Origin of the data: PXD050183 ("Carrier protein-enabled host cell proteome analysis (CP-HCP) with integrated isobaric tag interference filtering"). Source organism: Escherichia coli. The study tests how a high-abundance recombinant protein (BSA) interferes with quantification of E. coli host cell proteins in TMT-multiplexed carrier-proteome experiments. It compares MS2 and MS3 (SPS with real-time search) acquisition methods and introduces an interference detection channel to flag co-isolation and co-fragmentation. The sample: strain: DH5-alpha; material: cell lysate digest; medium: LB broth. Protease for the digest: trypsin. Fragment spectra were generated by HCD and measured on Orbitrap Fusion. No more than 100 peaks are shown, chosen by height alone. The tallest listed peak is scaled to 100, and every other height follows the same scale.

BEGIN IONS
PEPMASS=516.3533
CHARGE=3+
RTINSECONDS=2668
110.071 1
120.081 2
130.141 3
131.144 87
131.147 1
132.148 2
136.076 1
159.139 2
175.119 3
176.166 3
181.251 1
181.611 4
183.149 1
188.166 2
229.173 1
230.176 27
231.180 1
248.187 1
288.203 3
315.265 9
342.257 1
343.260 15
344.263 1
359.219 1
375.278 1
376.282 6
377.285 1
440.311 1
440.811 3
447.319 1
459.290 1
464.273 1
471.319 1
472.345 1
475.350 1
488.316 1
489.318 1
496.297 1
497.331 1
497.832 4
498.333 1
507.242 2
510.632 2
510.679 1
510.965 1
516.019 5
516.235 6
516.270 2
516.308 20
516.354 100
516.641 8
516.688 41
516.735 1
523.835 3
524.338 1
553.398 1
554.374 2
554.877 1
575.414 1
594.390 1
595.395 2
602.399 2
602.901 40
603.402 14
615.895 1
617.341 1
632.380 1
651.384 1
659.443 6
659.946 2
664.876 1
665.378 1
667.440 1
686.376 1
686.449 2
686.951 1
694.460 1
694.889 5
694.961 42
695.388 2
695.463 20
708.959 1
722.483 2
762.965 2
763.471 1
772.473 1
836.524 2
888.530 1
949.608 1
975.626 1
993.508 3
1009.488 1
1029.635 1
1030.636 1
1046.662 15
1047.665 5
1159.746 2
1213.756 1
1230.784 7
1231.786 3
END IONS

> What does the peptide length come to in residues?
Length: 7 residues.

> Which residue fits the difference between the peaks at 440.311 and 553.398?
The gap is 113.087, which matches leucine or isoleucine (L/I), residue mass 113.084.

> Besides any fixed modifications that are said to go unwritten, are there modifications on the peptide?
Yes, record a TMT 6/10/11-plex tag on the N-terminus, a TMT 6/10/11-plex tag on K6 and a TMT 6/10/11-plex tag on K7.

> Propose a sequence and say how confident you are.
[+229.1629]-LPLNFK[+229.1629]K[+229.1629] (0.99)

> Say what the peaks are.
y1 +K[+229.1629] (376.282), y3++ +FK[+229.1629] (440.811), y4++ +N (497.832), y5++ +L (554.374), y6++ +P (602.901), b1 +[+229.1629]-L (343.260), b2 +P (440.311), b3 +L (553.398), b4 +N (667.440), y6-NH3++ (594.390), a1 (315.265), precursor-NH3+++ (510.679), precursor+++ (516.354), imm. F (120.081), reporter (130.141), reporter (131.144), reporter (131.147), reporter isotope (132.148), b1 isotope (344.263), y1 isotope (377.285), y4++ isotope (498.333), precursor+++ isotope (516.688), y5++ isotope (554.877), y6++ isotope (603.402)